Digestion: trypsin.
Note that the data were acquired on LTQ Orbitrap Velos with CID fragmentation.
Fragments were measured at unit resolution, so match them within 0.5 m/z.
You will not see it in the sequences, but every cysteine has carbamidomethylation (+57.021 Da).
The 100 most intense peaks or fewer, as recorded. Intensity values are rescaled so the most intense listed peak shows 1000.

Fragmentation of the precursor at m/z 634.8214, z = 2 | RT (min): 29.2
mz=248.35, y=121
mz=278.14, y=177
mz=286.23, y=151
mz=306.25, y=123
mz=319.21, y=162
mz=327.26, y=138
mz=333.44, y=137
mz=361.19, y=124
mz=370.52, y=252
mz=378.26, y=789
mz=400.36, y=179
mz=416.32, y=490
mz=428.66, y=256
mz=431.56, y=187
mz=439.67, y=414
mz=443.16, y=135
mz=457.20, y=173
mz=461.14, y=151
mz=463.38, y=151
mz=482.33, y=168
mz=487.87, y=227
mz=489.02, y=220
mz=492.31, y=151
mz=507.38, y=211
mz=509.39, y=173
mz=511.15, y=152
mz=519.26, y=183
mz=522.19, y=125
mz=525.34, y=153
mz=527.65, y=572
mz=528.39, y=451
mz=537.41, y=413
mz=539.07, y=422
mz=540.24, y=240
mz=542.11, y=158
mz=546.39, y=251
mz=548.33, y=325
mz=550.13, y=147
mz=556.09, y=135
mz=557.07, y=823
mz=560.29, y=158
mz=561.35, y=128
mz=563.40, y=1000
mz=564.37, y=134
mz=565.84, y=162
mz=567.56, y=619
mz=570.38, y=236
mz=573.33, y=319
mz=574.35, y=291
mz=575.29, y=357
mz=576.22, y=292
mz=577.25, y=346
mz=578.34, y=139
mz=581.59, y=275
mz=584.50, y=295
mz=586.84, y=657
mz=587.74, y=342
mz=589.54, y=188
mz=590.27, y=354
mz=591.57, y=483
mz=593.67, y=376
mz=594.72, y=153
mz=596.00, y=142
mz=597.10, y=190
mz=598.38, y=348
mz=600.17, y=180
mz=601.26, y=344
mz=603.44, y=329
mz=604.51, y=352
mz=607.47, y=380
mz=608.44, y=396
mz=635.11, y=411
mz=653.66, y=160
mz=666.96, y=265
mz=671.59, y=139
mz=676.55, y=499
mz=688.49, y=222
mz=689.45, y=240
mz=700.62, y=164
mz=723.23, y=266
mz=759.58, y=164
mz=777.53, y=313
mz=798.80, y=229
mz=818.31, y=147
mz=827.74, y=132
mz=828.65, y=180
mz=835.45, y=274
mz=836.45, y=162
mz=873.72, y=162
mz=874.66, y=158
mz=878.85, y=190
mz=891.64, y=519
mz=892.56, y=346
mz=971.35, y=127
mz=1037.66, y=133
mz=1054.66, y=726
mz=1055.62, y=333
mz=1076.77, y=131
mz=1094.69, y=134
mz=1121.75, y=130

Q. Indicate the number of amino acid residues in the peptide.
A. 10 residues long.

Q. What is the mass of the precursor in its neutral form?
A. 1267.628 Da [(m/z − 1.00728) × 2].

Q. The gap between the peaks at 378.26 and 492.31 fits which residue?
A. Observed difference: 114.05. Matching residue: asparagine (N). Residue mass: 114.04.

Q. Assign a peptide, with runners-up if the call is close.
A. TLM[+31.9898]NTIM[+15.9949]QLR
Estimated probability: 90%

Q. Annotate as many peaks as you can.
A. b3 = 378.26; y3 = 416.32; b4 = 492.31; y4-NH3 = 546.39; y4 = 563.40; y4 13C = 564.37; y9++ = 584.50; y5 = 676.55; b6-H2O = 688.49; b6-NH3 = 689.45; y6-H2O = 759.58; y6 = 777.53; y7 = 891.64; y7 13C = 892.56; y8-NH3 = 1037.66; y8 = 1054.66; y8 13C = 1055.62; b9 = 1094.69

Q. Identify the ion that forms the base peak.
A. That's y4 at m/z 563.40, in other words the last 4 residues (MQLR), charge 1+.

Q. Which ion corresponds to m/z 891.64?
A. The peak at m/z 891.64 is assigned to y7, which represents the last 7 residues (NTIMQLR), charge 1+.